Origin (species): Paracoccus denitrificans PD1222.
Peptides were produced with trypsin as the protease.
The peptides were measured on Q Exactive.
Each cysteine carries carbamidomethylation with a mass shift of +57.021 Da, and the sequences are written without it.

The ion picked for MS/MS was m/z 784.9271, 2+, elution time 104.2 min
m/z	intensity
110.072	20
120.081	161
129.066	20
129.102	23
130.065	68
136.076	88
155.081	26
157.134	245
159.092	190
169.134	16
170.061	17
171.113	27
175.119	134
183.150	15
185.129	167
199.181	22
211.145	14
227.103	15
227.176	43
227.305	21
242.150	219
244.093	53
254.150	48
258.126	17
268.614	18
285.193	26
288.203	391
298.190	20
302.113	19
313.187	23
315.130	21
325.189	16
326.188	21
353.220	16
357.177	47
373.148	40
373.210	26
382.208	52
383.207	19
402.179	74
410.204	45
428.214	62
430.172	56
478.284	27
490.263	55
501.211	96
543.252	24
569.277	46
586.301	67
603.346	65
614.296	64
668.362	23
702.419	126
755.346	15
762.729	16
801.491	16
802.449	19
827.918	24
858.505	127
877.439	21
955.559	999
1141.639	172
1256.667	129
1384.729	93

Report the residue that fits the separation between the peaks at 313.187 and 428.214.
Spacing 115.027 -> aspartate (D), residue mass 115.027.

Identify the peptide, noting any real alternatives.
AIGADWPGVVISDIR
Estimated confidence: 99%

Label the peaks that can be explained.
- y1, 175.12
- y2, 288.20
- y4, 490.26
- y5, 603.35
- y6, 702.42
- y7, 801.49
- y8, 858.51
- y9, 955.56
- y9 2+, 478.28
- y10, 1141.64
- y11, 1256.67
- y13, 1384.73
- b2, 185.13
- b3, 242.15
- b4, 313.19
- b5, 428.21
- b6, 614.30
- b5-H2O, 410.20
- a2, 157.13
- a4, 285.19
- a6, 586.30
- GA internal, 129.07
- PG internal, 155.08
- IG internal, 171.11
- GAD internal, 244.09
- PGV internal, 254.15
- DW internal, 302.11
- PGVV internal, 353.22
- IGAD internal, 357.18
- GADW internal, 430.17
- W immonium, 159.09

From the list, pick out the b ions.
b2, b3, b4, b5 and b6.

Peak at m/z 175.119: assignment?
Ion: y1. m/z: 175.119. Corresponds to the last residue (R), charge 1+.

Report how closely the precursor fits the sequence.
m/z calculated: 784.9252. Resulting error: +2.4 ppm.

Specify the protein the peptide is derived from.
Two component, sigma54 specific, transcriptional regulator, Fis family (Pden_2964, A1B6A4), residues 43 to 57.